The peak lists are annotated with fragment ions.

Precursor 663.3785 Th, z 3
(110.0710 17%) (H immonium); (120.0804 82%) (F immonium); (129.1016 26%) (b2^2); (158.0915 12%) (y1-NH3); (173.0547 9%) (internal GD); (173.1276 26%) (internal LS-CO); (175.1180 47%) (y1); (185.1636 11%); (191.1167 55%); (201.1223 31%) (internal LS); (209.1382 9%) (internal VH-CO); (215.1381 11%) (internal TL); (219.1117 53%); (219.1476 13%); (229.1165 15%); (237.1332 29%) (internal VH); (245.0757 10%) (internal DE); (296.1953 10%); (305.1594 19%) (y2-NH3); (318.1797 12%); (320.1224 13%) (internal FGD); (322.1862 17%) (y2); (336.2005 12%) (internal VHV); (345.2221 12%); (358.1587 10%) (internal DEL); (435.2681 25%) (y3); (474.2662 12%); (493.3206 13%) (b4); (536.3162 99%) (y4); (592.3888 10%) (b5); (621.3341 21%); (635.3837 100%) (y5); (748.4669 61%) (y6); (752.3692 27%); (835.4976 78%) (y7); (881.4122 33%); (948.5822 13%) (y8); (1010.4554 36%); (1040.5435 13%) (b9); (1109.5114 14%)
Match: KKVHVFGDELSLVTLFR [confident]
Calculated mass: 1987.1255 Da
Matched intensity: 71%
Source protein: Tumor necrosis factor ligand superfamily member 13B (TNFSF13B, Q9Y275)
Position in protein: 215-231
Organism: Homo sapiens
Likely co-fragmented peptide: AFVEEMFEAVR (2+, m/z 664.32): b2 219.1117, b3 318.1797, y3 345.2221, y4 474.2662, y5 621.3341, y6 752.3692, y7 881.4122, y8 1010.4554

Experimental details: Biological source: Homo sapiens. Protease for the digest: trypsin. Acquired with HCD fragmentation.